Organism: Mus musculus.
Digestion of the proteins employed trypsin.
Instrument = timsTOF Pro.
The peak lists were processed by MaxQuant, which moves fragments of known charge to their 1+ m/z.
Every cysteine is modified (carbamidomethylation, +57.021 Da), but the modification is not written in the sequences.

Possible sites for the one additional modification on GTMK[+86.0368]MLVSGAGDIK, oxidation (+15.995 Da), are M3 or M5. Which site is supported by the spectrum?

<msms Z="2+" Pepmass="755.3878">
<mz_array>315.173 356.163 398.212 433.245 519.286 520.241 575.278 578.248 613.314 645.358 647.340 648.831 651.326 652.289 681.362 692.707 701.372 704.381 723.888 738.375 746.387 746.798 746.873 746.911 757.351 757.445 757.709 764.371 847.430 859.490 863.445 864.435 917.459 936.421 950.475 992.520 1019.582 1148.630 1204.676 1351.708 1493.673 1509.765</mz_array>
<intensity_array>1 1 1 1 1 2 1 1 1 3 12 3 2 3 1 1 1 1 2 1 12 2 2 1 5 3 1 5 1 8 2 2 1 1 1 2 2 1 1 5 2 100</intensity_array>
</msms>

Assigned site M3: GTM[+15.9949]K[+86.0368]MLVSGAGDIK. Fits M3, not M5: b(4) at 520.241 and y(11) at 1204.676.

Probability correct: 0.85
Peak annotations:
ion	m/z
y(7)-18^2+	315.173
b(4)	520.241
y(7)	647.340
parent-18^2+	746.387
parent-17^2+	746.873
b(6)	764.371
y(9)	859.490
b(7)	863.445
b(8)	950.475
y(11)	1204.676
y(12)	1351.708
parent	1509.765